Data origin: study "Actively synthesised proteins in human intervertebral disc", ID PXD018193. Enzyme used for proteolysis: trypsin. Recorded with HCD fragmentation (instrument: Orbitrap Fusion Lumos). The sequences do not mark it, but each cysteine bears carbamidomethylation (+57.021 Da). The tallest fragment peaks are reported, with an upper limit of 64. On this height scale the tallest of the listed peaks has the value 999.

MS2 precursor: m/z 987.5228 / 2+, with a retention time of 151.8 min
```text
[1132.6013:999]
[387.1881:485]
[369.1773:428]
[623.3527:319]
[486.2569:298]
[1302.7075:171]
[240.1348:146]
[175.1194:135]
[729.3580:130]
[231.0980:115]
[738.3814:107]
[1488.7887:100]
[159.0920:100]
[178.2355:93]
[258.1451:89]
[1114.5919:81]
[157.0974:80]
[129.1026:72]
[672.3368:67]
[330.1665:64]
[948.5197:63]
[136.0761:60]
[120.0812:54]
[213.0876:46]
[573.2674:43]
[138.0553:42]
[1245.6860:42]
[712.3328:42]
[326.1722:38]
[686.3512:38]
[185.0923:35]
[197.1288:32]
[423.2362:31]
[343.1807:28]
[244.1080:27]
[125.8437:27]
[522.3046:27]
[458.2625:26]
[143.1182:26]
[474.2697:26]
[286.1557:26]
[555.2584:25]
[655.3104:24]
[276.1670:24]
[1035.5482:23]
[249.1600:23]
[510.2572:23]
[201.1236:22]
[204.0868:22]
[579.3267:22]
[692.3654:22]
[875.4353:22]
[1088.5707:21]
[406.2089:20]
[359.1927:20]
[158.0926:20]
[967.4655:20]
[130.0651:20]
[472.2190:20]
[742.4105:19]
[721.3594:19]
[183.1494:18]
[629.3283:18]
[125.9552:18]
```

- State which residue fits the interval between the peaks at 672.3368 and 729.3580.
  The match is glycine (G): gap 57.0212, residue mass 57.0215.

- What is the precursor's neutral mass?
  1973.031 Da; that is (m/z − 1.00728) times 2.

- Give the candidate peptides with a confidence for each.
  - (carb)-ITEVWGIPSPIDTVFTR [very likely]

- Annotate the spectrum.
  - immonium F, 120.0812
- a1+, 129.1026
- b1+, 157.0974
- y1-NH3+, 158.0926
- immonium W, 159.0920
- y1+, 175.1194
- internal PS, 185.0923
- internal TV, 201.1236
- internal TE-H2O, 213.0876
- internal TE, 231.0980
- b2-H2O+, 240.1348
- internal WG, 244.1080
- b2+, 258.1451
- y2+, 276.1670
- internal VW, 286.1557
- internal PID, 326.1722
- internal TEV, 330.1665
- a3+, 359.1927
- b3-H2O+, 369.1773
- b3+, 387.1881
- y3-NH3+, 406.2089
- y3+, 423.2362
- a4+, 458.2625
- internal EVWG, 472.2190
- b4+, 486.2569
- internal PSPID, 510.2572
- y4+, 522.3046
- y5+, 623.3527
- b5+, 672.3368
- y6-NH3+, 721.3594
- b6+, 729.3580
- y6+, 738.3814
- y8+, 948.5197
- y9+, 1035.5482
- y10-H2O+, 1114.5919
- y10+, 1132.6013
- y11+, 1245.6860
- y12+, 1302.7075
- y13+, 1488.7887

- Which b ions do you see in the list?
  b1, b2, b3, b4, b5 and b6.

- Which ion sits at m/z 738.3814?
  The signal at m/z 738.3814 corresponds to y6+, namely the last 6 residues (DTVFTR), charge 1+.

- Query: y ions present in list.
  y1, y2, y3, y4, y5, y6, y8, y9, y10, y11, y12 and y13.